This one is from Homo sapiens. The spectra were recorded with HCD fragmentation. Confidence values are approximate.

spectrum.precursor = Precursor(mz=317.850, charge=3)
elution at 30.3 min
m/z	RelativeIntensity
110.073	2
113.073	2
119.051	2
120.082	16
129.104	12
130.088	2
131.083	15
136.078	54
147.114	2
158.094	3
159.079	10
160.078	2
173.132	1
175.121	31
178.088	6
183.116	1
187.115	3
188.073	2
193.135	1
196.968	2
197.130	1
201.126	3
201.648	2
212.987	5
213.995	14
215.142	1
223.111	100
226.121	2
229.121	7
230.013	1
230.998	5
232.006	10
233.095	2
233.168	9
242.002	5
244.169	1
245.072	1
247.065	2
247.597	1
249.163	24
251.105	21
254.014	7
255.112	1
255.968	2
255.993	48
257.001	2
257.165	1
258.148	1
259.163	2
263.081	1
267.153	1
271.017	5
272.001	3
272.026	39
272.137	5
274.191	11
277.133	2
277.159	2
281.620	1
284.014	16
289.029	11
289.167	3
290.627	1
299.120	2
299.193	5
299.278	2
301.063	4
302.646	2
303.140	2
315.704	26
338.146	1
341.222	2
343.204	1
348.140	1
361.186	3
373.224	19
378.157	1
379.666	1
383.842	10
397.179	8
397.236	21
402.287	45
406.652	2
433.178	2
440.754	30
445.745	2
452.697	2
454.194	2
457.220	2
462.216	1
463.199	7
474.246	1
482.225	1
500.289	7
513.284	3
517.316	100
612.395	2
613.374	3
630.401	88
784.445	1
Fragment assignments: 175.121 y1 +R, 274.191 y2 +V, 402.287 y3 +K, 201.648 y3^2, 517.316 y4 +D, 259.163 y4^2, 630.401 y5 +L, 315.704 y5^2, 397.236 y6^2 +Y, 440.754 y7^2 +S, 159.079 b2 +AS, 158.094 y1-NH3, 257.165 y2-NH3, 193.135 y3-NH3^2, 500.289 y4-NH3, 612.395 y5-H2O, 613.374 y5-NH3, 131.083 a2, 201.126 int LD-CO, 223.111 int SY-CO, 229.121 int LD, 233.095 int SY-H2O, 249.163 int YL-CO, 251.105 int SY, 277.159 int YL, 343.204 int DKV, 136.078 imm(Y)
Call: ASYLDKVR (99%)
Mods: none
Calculated monoisotopic mass: 950.5185 Da
Matched intensity: 63%
Measured neutral mass: 950.528 Da
Order not fixed by the main ion series: none